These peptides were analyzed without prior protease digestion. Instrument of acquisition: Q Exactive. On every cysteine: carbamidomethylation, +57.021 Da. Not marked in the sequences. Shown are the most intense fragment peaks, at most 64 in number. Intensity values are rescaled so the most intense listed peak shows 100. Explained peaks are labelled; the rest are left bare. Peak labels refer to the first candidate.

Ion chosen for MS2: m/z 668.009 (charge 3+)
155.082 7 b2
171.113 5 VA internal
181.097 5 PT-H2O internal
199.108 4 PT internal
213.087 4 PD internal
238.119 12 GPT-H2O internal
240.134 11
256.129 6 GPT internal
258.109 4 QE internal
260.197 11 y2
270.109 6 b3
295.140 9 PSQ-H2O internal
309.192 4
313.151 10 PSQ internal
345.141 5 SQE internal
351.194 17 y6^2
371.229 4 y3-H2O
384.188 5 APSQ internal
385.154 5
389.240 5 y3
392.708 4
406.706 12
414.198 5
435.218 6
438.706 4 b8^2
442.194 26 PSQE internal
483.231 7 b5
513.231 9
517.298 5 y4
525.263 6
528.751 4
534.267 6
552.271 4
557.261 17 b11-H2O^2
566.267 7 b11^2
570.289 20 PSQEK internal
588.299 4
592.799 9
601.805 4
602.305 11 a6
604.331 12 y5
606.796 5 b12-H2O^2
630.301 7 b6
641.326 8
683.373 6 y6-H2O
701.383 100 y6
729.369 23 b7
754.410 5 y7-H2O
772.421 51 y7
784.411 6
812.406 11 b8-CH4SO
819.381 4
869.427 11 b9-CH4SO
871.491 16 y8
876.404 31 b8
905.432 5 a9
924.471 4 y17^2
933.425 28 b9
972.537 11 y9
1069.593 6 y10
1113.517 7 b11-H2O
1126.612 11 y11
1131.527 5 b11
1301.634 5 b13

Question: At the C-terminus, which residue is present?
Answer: Leucine or isoleucine, written L/I.

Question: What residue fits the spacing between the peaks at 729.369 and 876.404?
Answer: Observed difference: 147.035. Matching residue: methionine (M) with oxidation. Residue mass: 147.035.

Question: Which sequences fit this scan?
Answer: GPDGRFVM(ox)GPTVAPSQEKL - 0.99